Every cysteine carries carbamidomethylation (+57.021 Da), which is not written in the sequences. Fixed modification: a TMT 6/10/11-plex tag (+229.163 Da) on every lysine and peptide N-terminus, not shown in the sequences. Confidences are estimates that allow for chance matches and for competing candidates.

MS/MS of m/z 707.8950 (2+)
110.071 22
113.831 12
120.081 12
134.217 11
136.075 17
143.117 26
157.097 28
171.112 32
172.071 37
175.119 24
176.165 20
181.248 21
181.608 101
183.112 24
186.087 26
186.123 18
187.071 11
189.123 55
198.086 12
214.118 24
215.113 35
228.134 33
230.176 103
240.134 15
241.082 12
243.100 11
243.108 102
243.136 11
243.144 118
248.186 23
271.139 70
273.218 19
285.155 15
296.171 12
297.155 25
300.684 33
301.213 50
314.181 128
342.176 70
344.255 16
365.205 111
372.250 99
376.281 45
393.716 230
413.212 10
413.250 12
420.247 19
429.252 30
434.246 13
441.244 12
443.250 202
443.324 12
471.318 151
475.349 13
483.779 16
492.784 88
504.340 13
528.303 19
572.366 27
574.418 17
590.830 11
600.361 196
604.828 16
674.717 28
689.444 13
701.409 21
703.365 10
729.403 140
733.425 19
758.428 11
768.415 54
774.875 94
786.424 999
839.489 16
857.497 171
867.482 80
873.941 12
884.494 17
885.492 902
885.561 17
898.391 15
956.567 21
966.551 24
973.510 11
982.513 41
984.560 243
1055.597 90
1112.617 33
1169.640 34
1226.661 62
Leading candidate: AAVEEGVVAGGGVA
Est. probability: 99%
Molecular formula: C58[13C]4H104N15[15N]O21
Monoisotopic mass: 1413.7666 Da
Intensity explained: 65%
Bond coverage: 12 of 13
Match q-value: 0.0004
Protein: Chaperonin GroEL (groEL, P0A6F7)
Measured neutral mass: 1413.775 Da
Termini: one end was not made by the enzyme
Order not shown by the fragments: V13-A14
Marked peaks: 786.42 [b6+] | 885.49 [b7+] | 984.56 [b8+] | 600.36 [b4+] | 857.50 [a7+] | 471.32 [b3+] | 729.40 [b5+] | 243.11 [internal-AGGG] | 372.25 [b2+] | 1055.60 [b9+] | 867.48 [b7-H2O+] | 271.14 [internal-GGGV] | 1226.66 [b12+] | 189.12 [y2+] | 768.42 [b6-H2O+] | 301.21 [b1+] | 172.07 [internal-GGG] | 1169.64 [b11+] | 1112.62 [b10+] | 228.13 [y3-H2O+] | 171.11 [y2-H2O+] | 157.10 [internal-GV] | 572.37 [a4+] | 186.09 [internal-AGG] | 966.55 [b8-H2O+] | 214.12 [internal-GGV] | 701.41 [a5+] | 956.57 [a8+] | 344.26 [a2+] | 285.16 [y4-H2O+] | 443.32 [a3+] | 187.07 [internal-EG] | 758.43 [a6+]

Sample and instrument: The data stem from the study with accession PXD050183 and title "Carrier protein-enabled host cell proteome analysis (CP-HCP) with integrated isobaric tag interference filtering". The sample was prepared from Escherichia coli. Protease for the digest: trypsin. MS instrument: Orbitrap Fusion | fragmentation: HCD.